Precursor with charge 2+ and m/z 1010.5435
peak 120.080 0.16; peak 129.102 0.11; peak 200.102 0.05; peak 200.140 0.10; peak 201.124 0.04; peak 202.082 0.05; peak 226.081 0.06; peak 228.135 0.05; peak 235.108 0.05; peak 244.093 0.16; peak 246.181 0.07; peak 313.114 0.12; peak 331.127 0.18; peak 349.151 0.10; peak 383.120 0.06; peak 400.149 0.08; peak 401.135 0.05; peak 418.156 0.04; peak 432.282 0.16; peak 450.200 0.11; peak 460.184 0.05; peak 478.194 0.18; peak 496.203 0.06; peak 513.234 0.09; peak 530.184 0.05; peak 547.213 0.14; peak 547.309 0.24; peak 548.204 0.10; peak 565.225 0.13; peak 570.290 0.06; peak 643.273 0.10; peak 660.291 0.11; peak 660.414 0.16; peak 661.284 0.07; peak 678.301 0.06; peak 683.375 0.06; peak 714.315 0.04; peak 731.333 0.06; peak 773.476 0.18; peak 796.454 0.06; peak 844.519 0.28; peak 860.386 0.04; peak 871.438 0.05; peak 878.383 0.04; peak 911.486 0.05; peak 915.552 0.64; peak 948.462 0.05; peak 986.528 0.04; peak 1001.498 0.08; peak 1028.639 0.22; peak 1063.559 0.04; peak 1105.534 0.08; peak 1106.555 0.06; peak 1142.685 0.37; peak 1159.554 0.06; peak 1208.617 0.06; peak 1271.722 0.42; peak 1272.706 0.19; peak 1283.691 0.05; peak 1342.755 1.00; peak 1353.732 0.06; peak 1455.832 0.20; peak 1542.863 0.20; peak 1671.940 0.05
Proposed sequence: FSNESIAENIAALIDSVVK
Confidence: very likely, 90%
Close rivals: none found
Elemental formula: C89H146N22O31; Cleavages seen: 14 of 18; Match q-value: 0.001; Protein match: Large ribosomal subunit protein uL1 (rplA, B2UQY5); Neutral mass: 2019.072 Da; Peptide ends: one end was not made by the enzyme
Explained peaks: 120.080: imm F | 129.102: y1-H2O | 200.140: internal NI-CO | 201.124: internal SI | 202.082: internal SN | 226.081: internal NE-H2O | 228.135: internal NI | 235.108: b2 | 244.093: internal NE | 246.181: y2 | 313.114: internal SNE-H2O | 331.127: internal SNE | 349.151: b3 | 418.156: internal SNES | 432.282: y4 | 450.200: a4 | 460.184: b4-H2O | 478.194: b4 | 547.213: b5-H2O | 547.309: y5 | 548.204: b5-NH3 | 565.225: b5 | 660.291: b6-H2O | 661.284: b6-NH3 | 678.301: b6 | 731.333: b7-H2O | 773.476: y7 | 844.519: y8 | 860.386: b8-H2O | 878.383: b8 | 915.552: y9 | 1028.639: y10 | 1105.534: b10 | 1142.685: y11 | 1271.722: y12 | 1342.755: y13 | 1455.832: y14 | 1542.863: y15 | 1671.940: y16

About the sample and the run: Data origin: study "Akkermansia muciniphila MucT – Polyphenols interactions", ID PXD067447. Sample species: Akkermansia muciniphila ATCC BAA-835. The sample: strain: MucT (ATCC BAA-835); material: cells; medium: basal medium; treatment: vehicle control; time: 12 h. Protease for the digest: trypsin. The measurements used Orbitrap Exploris 480 as the mass spectrometer and HCD for fragmentation.